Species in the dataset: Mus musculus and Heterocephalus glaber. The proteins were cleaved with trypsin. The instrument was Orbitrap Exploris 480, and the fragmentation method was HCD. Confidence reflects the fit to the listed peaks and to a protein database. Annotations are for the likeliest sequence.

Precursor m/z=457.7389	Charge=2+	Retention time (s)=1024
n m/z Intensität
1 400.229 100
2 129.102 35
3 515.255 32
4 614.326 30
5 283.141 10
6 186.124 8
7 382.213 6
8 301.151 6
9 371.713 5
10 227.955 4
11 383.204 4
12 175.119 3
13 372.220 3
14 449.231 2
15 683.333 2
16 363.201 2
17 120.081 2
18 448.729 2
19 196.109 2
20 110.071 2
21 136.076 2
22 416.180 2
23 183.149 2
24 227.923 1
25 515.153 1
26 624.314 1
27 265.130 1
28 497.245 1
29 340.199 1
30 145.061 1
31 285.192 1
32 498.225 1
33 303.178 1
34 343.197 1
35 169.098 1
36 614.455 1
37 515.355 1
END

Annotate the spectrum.
175.119 (y1); 303.178 (y3); 400.229 (y4); 614.326 (y6); 371.713 (y7(2+)); 301.151 (b3); 683.333 (b7); 383.204 (y4-NH3); 363.201 (y7-NH3(2+)); 283.141 (b3-H2O); 382.213 (b4-H2O); 498.225 (b5-NH3); 145.061 (a2); 448.729 (parent-H2O(2+)); 449.231 (parent-NH3(2+)); 169.098 (int(PA)); 186.124 (int(GK)); 285.192 (int(GKV)); 343.197 (int(KVD))

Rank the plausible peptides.
- DGKVDPAGR [high]

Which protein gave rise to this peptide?
Regucalcin (Rgn, Q64374, Mus musculus), residues 104 to 112 (not unique: other genes encoding it, 1).

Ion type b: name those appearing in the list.
b3 and b7.

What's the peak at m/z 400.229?
It is y4 at m/z 400.229: the last 4 residues (PAGR), charge 1+.